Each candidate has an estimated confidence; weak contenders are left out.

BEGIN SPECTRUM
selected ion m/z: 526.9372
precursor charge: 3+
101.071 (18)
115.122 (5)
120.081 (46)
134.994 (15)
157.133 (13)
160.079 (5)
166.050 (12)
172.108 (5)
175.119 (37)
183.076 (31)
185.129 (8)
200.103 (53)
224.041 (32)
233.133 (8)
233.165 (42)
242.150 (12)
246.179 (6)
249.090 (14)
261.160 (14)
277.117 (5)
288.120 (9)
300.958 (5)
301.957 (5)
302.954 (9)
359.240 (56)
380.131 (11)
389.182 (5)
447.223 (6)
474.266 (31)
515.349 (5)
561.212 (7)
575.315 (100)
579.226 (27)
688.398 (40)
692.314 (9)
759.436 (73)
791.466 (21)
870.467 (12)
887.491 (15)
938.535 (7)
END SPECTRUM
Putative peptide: AQMTM[Oxidation]IQAITDALR
Conf.: 55%
Alternative assignments: AQM[Oxidation]TMIQAITDALR 40%
Same sequence; the site is what is uncertain.
Protein: Pyruvate dehydrogenase E1 component subunit beta (pdhB, P21882)
Annotated peaks, taking the likeliest candidate: y1 175.119, y3 359.240, y4 474.266, y5 575.315, y6 688.398, y7 759.436, y8 887.491, b2 200.103, b5 579.226, b6 692.314, y8-NH3 870.467, b2-NH3 183.076, b5-H2O 561.212, a2 172.108, internal AI-CO 157.133, internal AI 185.129, internal IQ 242.150, internal TM[Oxidation] 249.090, internal TDA 288.120, internal MTM[Oxidation] 380.131, internal M[Oxidation]IQ 389.182, imm(Q) 101.071

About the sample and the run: The sample material stems from Bacillus subtilis subsp. subtilis str. 168. The sample: strain: 168. The sample was digested using trypsin. Instrument = Q Exactive.